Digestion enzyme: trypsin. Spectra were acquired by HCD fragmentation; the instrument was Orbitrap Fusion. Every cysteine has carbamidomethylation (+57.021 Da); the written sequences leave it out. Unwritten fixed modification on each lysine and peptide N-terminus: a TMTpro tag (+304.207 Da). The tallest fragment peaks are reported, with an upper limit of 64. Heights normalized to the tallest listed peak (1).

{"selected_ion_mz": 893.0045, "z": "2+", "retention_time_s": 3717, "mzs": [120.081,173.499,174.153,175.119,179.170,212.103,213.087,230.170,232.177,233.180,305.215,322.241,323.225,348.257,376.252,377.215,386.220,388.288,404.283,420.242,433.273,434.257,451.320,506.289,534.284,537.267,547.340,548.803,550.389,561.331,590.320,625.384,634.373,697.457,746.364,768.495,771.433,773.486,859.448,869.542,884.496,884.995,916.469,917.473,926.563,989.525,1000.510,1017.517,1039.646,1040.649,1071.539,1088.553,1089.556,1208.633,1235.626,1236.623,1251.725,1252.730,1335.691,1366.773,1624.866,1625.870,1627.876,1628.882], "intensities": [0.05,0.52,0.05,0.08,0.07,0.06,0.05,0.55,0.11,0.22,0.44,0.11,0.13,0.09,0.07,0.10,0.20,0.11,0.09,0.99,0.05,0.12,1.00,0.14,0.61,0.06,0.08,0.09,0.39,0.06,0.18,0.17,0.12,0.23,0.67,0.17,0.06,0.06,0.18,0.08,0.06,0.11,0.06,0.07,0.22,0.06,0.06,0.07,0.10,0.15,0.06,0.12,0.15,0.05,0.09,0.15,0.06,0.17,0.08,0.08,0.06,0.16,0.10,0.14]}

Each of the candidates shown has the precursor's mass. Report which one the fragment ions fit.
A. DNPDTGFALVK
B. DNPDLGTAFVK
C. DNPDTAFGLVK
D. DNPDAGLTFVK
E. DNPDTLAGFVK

B: DNPDLGTAFVK. Matched b and y ions per candidate: 8 for A, 16 for B, 8 for C, 10 for D and 10 for E.

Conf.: confident, 99%
Peak identities: Imm-F = 120.08 | internal NP = 212.10 | internal PD = 213.09 | whole tag = 305.22 | b1 = 420.24 | y1 = 451.32 | a2 = 506.29 | b2 = 534.28 | y2 = 550.39 | y3 = 697.46 | b4 = 746.36 | y4 = 768.50 | b5 = 859.45 | y5 = 869.54 | parent-NH3 2+ = 884.50 | parent-NH3 2+ isotope = 885.00 | b6 = 916.47 | b6 isotope = 917.47 | y6 = 926.56 | a7 = 989.53 | b7 = 1017.52 | y7 = 1039.65 | b8 = 1088.55 | b8 isotope = 1089.56 | b9 = 1235.63 | y9 = 1251.73